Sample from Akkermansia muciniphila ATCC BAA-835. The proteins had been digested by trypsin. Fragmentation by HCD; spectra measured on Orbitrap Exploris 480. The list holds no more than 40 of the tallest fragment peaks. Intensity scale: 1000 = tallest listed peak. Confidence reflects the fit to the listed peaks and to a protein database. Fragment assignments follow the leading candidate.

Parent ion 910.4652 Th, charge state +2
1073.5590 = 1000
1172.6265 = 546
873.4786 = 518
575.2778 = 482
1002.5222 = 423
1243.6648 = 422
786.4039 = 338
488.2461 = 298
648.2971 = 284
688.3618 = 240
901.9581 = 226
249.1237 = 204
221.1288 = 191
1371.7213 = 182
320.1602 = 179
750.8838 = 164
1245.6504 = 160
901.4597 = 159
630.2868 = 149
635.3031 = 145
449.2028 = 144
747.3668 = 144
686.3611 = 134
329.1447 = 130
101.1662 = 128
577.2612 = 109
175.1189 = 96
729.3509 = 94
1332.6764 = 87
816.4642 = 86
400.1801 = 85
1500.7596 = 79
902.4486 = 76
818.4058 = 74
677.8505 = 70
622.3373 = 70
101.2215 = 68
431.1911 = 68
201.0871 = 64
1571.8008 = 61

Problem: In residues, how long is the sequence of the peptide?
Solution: It contains 17 residues.

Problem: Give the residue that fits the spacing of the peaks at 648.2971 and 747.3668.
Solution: Gap 99.0697: valine (V), residue mass 99.0684.

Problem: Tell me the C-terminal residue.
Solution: R, arginine.

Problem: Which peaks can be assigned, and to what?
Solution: y10 = 1073.5590, y11 = 1172.6265, y8 = 873.4786, y5 = 575.2778, y9 = 1002.5222, y12 = 1243.6648, y15²⁺ = 786.4039, y4 = 488.2461, b6 = 648.2971, y6 = 688.3618, p-H2O²⁺ 13C = 901.9581, b2 = 249.1237, a2 = 221.1288, y13 = 1371.7213, b3 = 320.1602, y14²⁺ = 750.8838, b12 = 1245.6504, p-H2O²⁺ = 901.4597, b6-H2O = 630.2868, b4 = 449.2028, b7 = 747.3668, y13²⁺ = 686.3611, int(AEQ) = 329.1447, b5 = 577.2612, y1 = 175.1189, b7-H2O = 729.3509, b13 = 1332.6764, y7 = 816.4642, int(AEQA) = 400.1801, y14 = 1500.7596, b8 = 818.4058, y13-NH3²⁺ = 677.8505, y12²⁺ = 622.3373, b4-H2O = 431.1911, int(AE) = 201.0871, y15 = 1571.8008

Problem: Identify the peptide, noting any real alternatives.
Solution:
  TFAEQAVAEGKISPSER [99%]

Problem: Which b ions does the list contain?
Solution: b2, b3, b4, b5, b6, b7, b8, b12 and b13.

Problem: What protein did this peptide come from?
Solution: Biosynthetic arginine decarboxylase (speA, B2UM33), residues 610 to 626.

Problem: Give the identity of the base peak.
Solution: The m/z 1073.5590 peak is y10, meaning the last 10 residues (AEGKISPSER), charge 1+.